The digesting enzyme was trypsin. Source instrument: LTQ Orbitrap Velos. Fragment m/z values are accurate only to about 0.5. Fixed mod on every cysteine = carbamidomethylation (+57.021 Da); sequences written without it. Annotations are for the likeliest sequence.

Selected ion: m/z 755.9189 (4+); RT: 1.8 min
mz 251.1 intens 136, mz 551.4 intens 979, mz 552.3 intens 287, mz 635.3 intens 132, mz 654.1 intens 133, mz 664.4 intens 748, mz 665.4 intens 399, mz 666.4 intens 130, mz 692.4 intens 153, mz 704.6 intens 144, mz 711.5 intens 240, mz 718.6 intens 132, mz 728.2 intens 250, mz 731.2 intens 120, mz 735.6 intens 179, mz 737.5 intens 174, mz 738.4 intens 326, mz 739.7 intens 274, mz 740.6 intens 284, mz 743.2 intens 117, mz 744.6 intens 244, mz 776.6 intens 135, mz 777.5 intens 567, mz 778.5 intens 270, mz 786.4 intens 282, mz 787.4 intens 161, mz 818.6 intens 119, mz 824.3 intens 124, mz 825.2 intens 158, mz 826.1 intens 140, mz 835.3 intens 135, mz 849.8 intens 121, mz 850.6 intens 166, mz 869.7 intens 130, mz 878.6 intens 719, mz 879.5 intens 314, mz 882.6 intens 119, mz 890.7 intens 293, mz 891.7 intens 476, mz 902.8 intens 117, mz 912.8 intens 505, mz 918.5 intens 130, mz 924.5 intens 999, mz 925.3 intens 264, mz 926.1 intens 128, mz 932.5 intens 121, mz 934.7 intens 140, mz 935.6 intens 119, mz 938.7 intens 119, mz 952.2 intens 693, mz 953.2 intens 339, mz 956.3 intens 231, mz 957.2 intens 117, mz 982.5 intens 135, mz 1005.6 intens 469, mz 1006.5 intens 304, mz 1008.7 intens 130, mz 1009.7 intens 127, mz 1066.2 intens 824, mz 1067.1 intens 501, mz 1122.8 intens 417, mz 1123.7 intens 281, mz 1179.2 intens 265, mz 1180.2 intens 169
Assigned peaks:
b2	251.1
y5	551.4
y5 iso1	552.3
b18+++	635.3
b12++	654.1
y6	664.4
b13++	704.6
y13++	735.6
b15++	776.6
y7	777.5
y7 iso1	778.5
y22+++ or b22+++	786.4
b17++	878.6
y8	890.7
y26+++	924.5
b18++	952.2
y18++	956.3
b9	982.5
y9	1005.6
y9 iso1	1006.5
b19++	1008.7
b20++	1066.2
b21++	1122.8
Assignment: LHVSLDGIM(ox)KPVTSGFGFIDLIIPGLHK, very high
Modified residues: oxidation on M9
Molecular formula: C141H226N34O37S
Calculated mass: 3019.6569 Da
Mass error: -3.4 ppm
Share of listed intensity explained: 52%
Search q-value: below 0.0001
Observed mass: 3019.646 Da